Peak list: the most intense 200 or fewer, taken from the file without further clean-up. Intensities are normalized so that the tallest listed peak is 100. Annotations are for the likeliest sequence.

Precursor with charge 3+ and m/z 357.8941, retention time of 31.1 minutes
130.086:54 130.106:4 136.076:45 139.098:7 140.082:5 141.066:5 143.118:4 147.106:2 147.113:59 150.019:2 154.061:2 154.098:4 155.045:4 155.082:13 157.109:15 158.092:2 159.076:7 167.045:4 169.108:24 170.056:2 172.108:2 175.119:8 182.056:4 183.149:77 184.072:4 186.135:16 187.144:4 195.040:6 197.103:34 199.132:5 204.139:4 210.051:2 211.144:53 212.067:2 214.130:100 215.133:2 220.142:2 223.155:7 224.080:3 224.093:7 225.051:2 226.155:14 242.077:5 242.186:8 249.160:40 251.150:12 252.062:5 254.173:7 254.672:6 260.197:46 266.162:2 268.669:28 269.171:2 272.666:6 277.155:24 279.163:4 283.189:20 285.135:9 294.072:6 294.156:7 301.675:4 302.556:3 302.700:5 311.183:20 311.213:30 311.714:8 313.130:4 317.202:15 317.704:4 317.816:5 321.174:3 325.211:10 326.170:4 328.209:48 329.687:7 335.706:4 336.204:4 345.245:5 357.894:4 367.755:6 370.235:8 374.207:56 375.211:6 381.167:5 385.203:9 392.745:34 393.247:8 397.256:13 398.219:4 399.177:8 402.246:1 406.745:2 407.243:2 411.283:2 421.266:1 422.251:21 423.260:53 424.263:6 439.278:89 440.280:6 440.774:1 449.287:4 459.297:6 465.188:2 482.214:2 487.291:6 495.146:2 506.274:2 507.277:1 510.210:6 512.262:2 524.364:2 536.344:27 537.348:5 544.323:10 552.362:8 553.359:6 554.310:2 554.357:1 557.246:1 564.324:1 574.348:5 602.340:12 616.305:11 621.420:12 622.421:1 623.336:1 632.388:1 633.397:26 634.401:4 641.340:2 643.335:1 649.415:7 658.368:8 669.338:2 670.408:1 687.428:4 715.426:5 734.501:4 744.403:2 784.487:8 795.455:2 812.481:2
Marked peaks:
147.11	y1
260.20	y2
423.26	y3
536.34	y4
633.40	y5
317.20	y5++
214.13	b2
311.18	b3
439.28	b4
220.14	b4++
268.67	b5++
649.42	b6
325.21	b6++
812.48	b7
406.75	b7++
130.09	y1-NH3
242.19	y2-H2O
197.10	b2-NH3
294.16	b3-NH3
421.27	b4-H2O
422.25	b4-NH3
632.39	b6-NH3
795.46	b7-NH3
186.14	a2
283.19	a3
411.28	a4
621.42	a6
784.49	a7
357.89	p+++
155.08	int(GP)
183.15	int(PI-CO)
211.14	int(PI)
226.16	int(PK)
249.16	int(IY-CO)
277.16	int(IY)
374.21	int(PIY)
487.29	int(PIYL)
136.08	imm. Y
215.13	b2 13C
269.17	b5++ 13C
317.70	y5++ 13C
375.21	int(PIY) 13C
407.24	b7++ 13C
424.26	y3 13C
440.28	b4 13C
537.35	y4 13C
622.42	a6 13C
634.40	y5 13C
Sequence: RGPKPIYLK, probability 0.99
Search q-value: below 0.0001 | Taxon: Cajanus cajan | Order taken from the database: R1-G2

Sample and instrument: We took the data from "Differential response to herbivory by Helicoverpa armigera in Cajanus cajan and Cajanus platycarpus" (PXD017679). Origin (species): Cajanus cajan. Conditions of this sample: material: leaf. The proteins had been digested by trypsin. The mass spectrometer was Q Exactive HF.